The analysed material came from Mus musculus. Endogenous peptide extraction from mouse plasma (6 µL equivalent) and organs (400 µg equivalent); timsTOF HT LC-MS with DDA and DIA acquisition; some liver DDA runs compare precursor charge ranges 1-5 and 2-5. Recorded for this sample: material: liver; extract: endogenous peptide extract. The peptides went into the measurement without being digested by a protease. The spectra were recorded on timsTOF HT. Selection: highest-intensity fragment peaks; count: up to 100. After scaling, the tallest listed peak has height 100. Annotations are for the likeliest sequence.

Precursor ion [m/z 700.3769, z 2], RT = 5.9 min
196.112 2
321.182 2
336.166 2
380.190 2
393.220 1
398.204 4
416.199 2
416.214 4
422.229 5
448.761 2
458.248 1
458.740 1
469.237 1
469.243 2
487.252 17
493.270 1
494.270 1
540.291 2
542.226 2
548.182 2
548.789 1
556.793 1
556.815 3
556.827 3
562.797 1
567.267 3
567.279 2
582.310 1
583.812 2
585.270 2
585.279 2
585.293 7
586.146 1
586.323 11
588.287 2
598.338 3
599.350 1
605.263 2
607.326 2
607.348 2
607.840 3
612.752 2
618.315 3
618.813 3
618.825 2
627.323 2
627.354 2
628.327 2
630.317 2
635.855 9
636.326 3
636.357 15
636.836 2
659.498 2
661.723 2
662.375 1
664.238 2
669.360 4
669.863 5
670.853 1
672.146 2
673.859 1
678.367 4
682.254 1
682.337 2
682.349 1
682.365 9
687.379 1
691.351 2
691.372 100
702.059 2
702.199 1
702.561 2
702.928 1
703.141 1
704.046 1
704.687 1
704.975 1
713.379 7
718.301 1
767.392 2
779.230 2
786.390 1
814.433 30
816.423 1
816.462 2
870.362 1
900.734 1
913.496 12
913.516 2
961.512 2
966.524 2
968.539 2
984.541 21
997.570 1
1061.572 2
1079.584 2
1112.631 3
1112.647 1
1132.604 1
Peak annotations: y3 at 321.182, y4 at 422.229, y5 at 585.293, y6 at 713.379, y7 at 814.433, y8 at 913.496, y9 at 984.541, y10 at 1112.631, y10^2+ at 556.815, y11^2+ at 607.348, y12^2+ at 635.855, b4 at 416.214, b5 at 487.252, b6 at 586.323, b7 at 687.379, b10 at 1079.584, b10^2+ at 540.291, b11^2+ at 583.812, b12^2+ at 627.323, y5-H2O at 567.279, y9-H2O at 966.524, y11-H2O^2+ at 598.338, b4-H2O at 398.204, b5-H2O at 469.243, b7-H2O at 669.360, b9-NH3 at 961.512, b10-H2O at 1061.572, b12-H2O^2+ at 618.315, b12-NH3^2+ at 618.813, precursor-H2O^2+ at 691.372
Call: EGTKAVTKYTSSK
Certainty: confident, 99%
Mods: none
Chemical formula: C60H102N16O22
Mass error: +2.7 ppm
Neutral mass: 1398.739 Da
Stretches of unproven order: none